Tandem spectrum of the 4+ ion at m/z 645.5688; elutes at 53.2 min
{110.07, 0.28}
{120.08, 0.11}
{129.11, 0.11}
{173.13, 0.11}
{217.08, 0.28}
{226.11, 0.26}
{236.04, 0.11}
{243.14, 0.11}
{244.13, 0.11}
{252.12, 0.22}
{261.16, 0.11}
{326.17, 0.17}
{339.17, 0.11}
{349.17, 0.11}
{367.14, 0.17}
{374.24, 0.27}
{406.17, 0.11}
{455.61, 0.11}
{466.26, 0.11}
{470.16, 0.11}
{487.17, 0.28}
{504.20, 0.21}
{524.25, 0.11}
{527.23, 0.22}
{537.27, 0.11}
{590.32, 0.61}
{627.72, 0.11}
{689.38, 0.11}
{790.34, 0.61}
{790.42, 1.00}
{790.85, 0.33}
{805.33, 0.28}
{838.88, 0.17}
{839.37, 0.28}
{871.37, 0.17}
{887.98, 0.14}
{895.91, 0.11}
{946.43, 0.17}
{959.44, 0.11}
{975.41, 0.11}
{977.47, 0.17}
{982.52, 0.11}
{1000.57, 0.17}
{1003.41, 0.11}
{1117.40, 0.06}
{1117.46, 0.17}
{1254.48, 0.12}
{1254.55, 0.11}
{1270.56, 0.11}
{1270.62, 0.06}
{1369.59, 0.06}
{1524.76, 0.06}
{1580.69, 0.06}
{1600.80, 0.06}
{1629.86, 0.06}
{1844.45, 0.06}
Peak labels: 790.42 = y7, 590.32 = y5, 790.34 = b14++, 487.17 = b4-NH3, 805.33 = b7, 374.24 = y3, 527.23 = b14+++, 504.20 = b4, 326.17 = int. PLD, 367.14 = b3, 838.88 = b15++, 1000.57 = y9, 1117.46 = b10, 887.98 = y16++, 689.38 = y6, 243.14 = y4-H2O++, 244.13 = y2-NH3, 261.16 = y2, 1003.41 = b9
Best match: NHDHVSDTPNHPLDPLTVSEINK
Confidence: very high, 99%
Modified residues: none
Elemental formula: C110H171N33O39
Calculated mass: 2578.2412 Da
Intensity explained: 51%
Backbone bonds with an ion: 12 of 22
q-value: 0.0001
Order not shown by the fragments: N1-D3, V5-D7, T8-P9, H11-D14, S19-E20, N22-K23

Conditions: The biological material was derived from Arabidopsis thaliana. Digestion of the proteins employed trypsin. The instrument was TripleTOF 5600.